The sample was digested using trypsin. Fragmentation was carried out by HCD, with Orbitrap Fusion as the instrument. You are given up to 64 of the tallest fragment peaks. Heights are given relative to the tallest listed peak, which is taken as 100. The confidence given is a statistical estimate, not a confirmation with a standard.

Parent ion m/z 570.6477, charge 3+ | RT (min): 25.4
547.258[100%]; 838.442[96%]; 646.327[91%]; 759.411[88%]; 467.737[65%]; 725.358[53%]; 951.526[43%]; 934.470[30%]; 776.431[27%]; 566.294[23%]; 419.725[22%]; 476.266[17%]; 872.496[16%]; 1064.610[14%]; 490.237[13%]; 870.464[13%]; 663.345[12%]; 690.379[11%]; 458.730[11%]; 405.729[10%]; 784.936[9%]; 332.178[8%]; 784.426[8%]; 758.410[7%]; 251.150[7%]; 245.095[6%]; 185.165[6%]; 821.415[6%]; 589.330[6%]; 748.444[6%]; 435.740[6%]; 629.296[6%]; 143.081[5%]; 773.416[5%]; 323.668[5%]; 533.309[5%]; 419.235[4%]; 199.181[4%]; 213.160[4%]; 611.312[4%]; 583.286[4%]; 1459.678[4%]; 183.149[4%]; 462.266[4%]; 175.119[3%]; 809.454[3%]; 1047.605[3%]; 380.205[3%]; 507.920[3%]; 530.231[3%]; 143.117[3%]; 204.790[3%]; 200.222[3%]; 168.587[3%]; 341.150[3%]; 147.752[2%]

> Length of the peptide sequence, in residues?
Residue count: 17.

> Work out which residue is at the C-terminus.
R, that is, arginine.

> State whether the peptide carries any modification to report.
None.

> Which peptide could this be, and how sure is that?
AAGGKPENILLVGNNSR, probability 99%

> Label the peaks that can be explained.
547.258 -> y5 | 838.442 -> b9 | 646.327 -> y6 | 759.411 -> y7 | 725.358 -> b8 | 951.526 -> b10 | 419.725 -> b9 2+ | 476.266 -> b10 2+ | 872.496 -> y8 | 1064.610 -> b11 | 490.237 -> y4 | 784.426 -> y15 2+ | 185.165 -> internal LV-CO | 821.415 -> b9-NH3 | 629.296 -> y6-NH3 | 143.081 -> b2 | 323.668 -> y6 2+ | 213.160 -> internal LV | 611.312 -> b7 | 175.119 -> y1 | 380.205 -> y7 2+ | 530.231 -> y5-NH3

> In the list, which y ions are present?
y1, y4, y5, y6, y7, y8 and y15.

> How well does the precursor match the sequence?
That is an error of -0.4 ppm, since the calculated m/z is 570.6480.

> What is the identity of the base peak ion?
m/z 547.258: y5, the last 5 residues (GNNSR), charge 1+.